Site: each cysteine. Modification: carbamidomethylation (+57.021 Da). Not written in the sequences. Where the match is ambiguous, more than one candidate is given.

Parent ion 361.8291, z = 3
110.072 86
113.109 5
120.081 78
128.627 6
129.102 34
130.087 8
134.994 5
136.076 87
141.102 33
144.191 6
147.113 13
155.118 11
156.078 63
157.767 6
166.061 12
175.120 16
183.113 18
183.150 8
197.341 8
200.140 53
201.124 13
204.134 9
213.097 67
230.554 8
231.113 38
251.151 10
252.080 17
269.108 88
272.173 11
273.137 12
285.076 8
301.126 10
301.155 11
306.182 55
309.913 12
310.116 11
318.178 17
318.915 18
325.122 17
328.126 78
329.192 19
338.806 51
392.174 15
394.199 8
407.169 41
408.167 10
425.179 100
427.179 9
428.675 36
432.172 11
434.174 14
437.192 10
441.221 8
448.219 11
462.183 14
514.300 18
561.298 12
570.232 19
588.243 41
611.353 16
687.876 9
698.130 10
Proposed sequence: NIMHYPN[Deamidated]GH, probability 0.99
Modified residues: deamidation on N7
Molecular formula: C47H66N14O14S
Intensity explained: 49%
Bonds covered: 6 of 8
Protein match: Nuclear receptor subfamily 1 group D member 2 (NR1D2, Q14995)
Protein positions: 326-334
Measured neutral mass: 1082.465 Da
Peak identities: 110.072 [immonium H]; 136.076 [immonium Y]; 156.078 [y1]; 200.140 [a2]; 213.097 [y2]; 269.108 [int(MH)]; 310.116 [y3-H2O]; 328.126 [y3]; 407.169 [y4-H2O]; 425.179 [y4]; 428.675 [y7²⁺]; 432.172 [int(MHY)]; 588.243 [y5]

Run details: The sample material stems from Homo sapiens. The fragmentation method was HCD.